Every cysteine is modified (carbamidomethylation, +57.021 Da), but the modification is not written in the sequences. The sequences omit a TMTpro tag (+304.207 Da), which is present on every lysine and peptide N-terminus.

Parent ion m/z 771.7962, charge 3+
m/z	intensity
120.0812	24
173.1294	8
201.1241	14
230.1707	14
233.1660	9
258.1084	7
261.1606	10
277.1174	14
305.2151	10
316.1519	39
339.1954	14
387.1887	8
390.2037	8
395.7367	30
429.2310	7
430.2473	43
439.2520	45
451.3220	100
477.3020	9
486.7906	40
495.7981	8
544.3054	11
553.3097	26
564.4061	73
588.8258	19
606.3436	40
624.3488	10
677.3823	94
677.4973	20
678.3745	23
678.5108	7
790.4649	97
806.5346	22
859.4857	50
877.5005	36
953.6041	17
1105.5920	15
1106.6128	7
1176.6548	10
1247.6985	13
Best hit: TAEALSLDAALFELIK
Confidence: 99%
Other candidates: none close
PTMs: only the fixed ones; Formula: C94[13C]14H179N19[15N]4O31; Mass error: +7.7 ppm; Explained intensity: 68%; Cleavages seen: 11 of 15; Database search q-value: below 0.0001; Stretches of unproven order: T1-A2, L7-A9, A10-L11
Peak identities:
120.0812	24	Imm-F
173.1294	8	int. LS-CO
201.1241	14	int. LS
230.1707	14	unassigned
233.1660	9	int. LF-CO
258.1084	7	int. DAA
261.1606	10	int. LF
277.1174	14	int. FE
305.2151	10	intact tag
316.1519	39	int. SLD
339.1954	14	unassigned
387.1887	8	int. SLDA
390.2037	8	int. LFE
395.7367	30	unassigned
429.2310	7	unassigned
430.2473	43	unassigned
439.2520	45	unassigned
451.3220	100	y1
477.3020	9	b2
486.7906	40	unassigned
495.7981	8	unassigned
544.3054	11	unassigned
553.3097	26	unassigned
564.4061	73	y2
588.8258	19	unassigned
606.3436	40	b3
624.3488	10	unassigned
677.3823	94	b4
677.4973	20	y3
678.3745	23	unassigned
678.5108	7	unassigned
790.4649	97	b5
806.5346	22	y4
859.4857	50	b6-H2O
877.5005	36	b6
953.6041	17	y5
1105.5920	15	unassigned
1106.6128	7	unassigned
1176.6548	10	b9
1247.6985	13	unassigned

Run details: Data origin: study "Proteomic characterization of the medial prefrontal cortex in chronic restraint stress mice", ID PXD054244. The sample is from Mus musculus. Conditions of this sample: material: medial prefrontal cortex. Enzymatic digestion was performed using trypsin. Acquired on Orbitrap Fusion Lumos.